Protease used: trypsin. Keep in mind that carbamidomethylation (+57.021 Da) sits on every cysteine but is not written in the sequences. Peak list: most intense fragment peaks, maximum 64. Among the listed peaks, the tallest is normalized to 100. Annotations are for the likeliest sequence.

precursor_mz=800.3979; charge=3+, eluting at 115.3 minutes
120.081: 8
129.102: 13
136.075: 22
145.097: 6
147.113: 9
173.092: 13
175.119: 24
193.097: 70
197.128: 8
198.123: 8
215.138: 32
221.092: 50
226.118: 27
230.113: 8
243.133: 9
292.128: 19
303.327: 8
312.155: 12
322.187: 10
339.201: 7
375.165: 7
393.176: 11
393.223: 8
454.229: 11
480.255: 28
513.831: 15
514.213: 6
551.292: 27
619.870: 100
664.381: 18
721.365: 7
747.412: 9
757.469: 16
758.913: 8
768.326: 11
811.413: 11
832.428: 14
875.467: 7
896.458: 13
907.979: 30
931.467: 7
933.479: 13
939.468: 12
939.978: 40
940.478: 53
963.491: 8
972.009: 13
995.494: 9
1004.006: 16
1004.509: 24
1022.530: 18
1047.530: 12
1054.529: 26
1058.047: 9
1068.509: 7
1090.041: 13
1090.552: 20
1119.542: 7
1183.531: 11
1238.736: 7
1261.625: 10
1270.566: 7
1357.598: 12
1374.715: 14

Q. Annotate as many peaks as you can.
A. 175.119 y1 +R, 757.469 y6, 513.831 y8 2+ +RI, 1238.736 y10 +PD, 619.870 y10 2+, 758.913 y12 2+ +YD, 832.428 y13 2+ +M[Oxidation], 896.458 y14 2+ +Q, 939.978 y15 2+ +S, 1004.006 y16 2+ +Q, 1054.529 y17 2+ +T, 1090.041 y18 2+ +A, 221.092 b2 +GY, 292.128 b3 +A, 393.176 b4 +T, 907.979 y15-CH4SO 2+, 931.467 y15-NH3 2+, 972.009 y16-CH4SO 2+, 995.494 y16-NH3 2+, 1022.530 y17-CH4SO 2+, 1058.047 y18-CH4SO 2+, 375.165 b4-H2O, 193.097 a2, 145.097 int. AT-CO, 173.092 int. AT, 230.113 int. TQ, 120.081 immonium F, 136.075 immonium Y, 940.478 y15 2+ isotope, 1004.509 y16 2+ isotope, 1090.552 y18 2+ isotope

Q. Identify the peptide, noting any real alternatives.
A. GYATQSQM[Oxidation]YDPDRIPFPLKR
Confidence in the match: very high

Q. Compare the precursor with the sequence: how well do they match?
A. With a calculated m/z of 800.3986, the error comes to -0.9 ppm.